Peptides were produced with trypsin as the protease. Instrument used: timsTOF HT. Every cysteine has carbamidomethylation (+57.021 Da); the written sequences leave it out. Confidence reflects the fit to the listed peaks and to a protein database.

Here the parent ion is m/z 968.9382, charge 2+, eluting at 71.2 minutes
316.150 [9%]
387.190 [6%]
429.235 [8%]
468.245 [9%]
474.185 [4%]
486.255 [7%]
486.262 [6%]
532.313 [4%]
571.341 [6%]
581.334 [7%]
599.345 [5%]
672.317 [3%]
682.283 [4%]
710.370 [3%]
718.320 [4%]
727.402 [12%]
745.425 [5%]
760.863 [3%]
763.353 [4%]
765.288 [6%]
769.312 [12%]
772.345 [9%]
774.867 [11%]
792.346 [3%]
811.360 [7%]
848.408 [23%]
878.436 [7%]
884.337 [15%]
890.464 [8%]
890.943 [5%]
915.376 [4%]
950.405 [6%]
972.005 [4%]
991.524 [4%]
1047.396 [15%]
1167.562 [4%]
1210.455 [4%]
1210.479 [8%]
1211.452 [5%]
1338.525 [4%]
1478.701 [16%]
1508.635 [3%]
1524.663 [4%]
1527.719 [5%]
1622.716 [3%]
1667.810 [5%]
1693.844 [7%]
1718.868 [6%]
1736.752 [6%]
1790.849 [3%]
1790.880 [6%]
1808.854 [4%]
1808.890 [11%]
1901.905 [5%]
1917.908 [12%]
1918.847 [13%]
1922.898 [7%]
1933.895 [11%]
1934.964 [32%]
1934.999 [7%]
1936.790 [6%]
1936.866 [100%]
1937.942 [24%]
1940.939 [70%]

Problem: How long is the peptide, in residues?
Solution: It contains 17 residues.

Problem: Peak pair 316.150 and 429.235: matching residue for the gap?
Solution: Measured gap 113.085 versus residue mass 113.084: a match to leucine or isoleucine (L/I).

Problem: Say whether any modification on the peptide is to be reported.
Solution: No modification to report.

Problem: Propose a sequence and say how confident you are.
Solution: SLDLGLQYYDSGYDGDR
Certainty: very strong, 99%

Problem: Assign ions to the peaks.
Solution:
316.150: b3
429.235: b4
468.245: b5-H2O
486.255: b5
581.334: b6-H2O
599.345: b6
682.283: y6
710.370: b7-NH3
727.402: b7
769.312: y7
811.360: y14++
884.337: y8
890.464: b8
1047.396: y9
1210.455: y10
1211.452: y10 M+1
1338.525: y11
1508.635: y13
1736.752: y15
1936.866: p

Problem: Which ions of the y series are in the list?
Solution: y6, y7, y8, y9, y10, y11, y13, y14 and y15.

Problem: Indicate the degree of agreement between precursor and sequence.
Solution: With a calculated m/z of 968.9316, the error comes to +6.8 ppm.

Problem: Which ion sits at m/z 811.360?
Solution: m/z 811.360 = y14++; the last 14 residues (LGLQYYDSGYDGDR), charge 2+.